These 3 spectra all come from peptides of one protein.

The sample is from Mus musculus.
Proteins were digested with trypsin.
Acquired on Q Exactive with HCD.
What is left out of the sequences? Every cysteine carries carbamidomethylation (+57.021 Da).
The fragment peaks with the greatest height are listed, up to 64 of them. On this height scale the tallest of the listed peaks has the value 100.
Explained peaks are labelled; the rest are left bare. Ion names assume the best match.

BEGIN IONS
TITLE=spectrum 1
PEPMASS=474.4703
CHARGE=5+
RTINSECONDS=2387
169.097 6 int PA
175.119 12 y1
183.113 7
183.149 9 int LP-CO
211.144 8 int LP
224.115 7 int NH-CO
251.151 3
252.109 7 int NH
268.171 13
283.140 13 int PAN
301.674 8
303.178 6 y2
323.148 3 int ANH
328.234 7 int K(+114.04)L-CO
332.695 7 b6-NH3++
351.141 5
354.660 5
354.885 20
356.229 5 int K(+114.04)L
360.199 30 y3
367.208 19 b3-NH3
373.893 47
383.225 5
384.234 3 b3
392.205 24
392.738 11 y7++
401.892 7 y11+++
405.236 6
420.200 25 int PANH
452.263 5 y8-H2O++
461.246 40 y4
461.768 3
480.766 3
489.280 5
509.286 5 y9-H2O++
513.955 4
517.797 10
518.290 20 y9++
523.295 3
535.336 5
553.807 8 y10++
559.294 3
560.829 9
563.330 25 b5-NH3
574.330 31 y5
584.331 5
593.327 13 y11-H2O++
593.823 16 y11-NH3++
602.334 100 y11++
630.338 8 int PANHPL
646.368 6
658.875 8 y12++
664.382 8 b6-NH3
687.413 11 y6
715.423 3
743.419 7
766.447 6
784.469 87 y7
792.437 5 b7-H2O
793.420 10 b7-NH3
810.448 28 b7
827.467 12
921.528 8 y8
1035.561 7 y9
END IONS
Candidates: {"QVRPVTEK(+114.04)LPANHPLLTGQR": "99%"}

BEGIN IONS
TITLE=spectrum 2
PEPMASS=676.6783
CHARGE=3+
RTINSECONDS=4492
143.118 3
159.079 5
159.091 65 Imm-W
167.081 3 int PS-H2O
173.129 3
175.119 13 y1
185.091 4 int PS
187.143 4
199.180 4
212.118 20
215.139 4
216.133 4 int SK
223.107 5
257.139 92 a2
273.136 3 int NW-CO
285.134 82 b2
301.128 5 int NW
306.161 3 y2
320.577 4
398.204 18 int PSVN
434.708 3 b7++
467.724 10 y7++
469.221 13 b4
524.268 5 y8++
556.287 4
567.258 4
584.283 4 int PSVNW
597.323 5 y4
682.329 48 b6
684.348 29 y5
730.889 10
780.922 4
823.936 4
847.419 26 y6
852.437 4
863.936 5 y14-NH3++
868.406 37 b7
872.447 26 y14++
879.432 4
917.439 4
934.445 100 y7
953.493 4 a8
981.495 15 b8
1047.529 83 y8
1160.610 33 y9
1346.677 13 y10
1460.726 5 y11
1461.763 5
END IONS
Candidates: {"HFPSVNWLISYSKYMR": "99%"}

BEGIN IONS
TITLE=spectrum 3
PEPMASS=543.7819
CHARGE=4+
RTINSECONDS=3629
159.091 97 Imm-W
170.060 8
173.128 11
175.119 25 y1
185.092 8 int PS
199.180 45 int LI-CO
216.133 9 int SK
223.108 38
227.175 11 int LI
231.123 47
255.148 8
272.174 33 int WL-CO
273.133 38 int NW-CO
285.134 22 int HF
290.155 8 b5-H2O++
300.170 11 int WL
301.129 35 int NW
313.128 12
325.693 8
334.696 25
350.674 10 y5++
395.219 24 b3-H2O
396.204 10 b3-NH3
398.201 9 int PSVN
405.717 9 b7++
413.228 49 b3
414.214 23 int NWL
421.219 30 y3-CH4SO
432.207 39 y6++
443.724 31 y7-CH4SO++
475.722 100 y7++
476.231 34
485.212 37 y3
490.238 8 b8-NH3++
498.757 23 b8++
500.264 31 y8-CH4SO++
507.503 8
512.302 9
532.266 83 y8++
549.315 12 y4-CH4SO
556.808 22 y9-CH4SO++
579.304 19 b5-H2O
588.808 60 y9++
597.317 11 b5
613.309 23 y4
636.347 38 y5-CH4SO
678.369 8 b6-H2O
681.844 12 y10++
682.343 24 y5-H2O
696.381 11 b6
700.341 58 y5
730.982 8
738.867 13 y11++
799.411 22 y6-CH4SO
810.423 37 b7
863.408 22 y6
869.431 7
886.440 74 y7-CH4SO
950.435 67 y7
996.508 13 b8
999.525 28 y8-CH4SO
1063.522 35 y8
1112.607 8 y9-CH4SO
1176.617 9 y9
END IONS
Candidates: {"KHFPSVNWLISYSKYM(+15.99)R": "99%"}

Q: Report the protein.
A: V-type proton ATPase catalytic subunit A (Atp6v1a, P50516).

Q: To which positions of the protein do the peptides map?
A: QVRPVTEKLPANHPLLTGQR (213-232), KHFPSVNWLISYSKYMR (443-459), HFPSVNWLISYSKYMR (444-459).

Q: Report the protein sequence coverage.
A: 6%, that is 37 of 617 residues.